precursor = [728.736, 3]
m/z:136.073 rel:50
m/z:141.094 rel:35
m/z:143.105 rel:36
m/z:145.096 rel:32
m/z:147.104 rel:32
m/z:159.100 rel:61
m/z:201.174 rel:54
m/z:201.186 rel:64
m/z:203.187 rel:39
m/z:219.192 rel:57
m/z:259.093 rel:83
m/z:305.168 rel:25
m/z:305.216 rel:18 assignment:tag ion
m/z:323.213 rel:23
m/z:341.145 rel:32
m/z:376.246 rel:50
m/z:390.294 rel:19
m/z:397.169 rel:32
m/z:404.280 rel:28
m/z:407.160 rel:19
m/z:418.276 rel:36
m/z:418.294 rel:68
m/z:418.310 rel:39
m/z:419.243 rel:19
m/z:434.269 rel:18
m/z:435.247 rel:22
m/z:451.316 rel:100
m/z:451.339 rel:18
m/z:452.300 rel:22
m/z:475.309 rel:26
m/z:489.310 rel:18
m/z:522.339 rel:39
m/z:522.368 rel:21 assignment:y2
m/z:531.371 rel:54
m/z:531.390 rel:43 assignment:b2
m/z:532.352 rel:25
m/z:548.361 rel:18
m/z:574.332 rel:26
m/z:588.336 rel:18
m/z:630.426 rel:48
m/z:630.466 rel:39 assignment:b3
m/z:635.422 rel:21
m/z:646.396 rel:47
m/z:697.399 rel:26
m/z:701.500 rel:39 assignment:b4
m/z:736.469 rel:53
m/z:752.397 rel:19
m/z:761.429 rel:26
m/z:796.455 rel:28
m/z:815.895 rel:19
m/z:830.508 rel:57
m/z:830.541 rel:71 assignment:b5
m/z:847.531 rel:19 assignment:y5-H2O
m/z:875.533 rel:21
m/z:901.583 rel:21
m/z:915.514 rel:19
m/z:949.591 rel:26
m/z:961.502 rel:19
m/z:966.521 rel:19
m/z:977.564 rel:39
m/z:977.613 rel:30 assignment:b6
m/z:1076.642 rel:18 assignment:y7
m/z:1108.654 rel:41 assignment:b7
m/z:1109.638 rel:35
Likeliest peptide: (itraq8)-LLVAEFMPNETLAK(itraq8)
Confidence: 0.99
Other possibilities: none close
Formula: C86[13C]14H166N22[15N]2O27S; Calculated monoisotopic mass: 2183.2485 Da; Intensity explained: 15%; Cleavages seen: 7 of 13; Order not fixed by the main ion series: L1-L2, P8-L12, A13-K14

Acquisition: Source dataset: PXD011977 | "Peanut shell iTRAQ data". Source organism: Arachis hypogaea. Sample conditions: run type: fraction series; material: shell; extract: high-pH reversed-phase peptide fraction; itraq channels: mixed treatment conditions. For digestion, trypsin was used. Mass spectrometer used: TripleTOF 5600.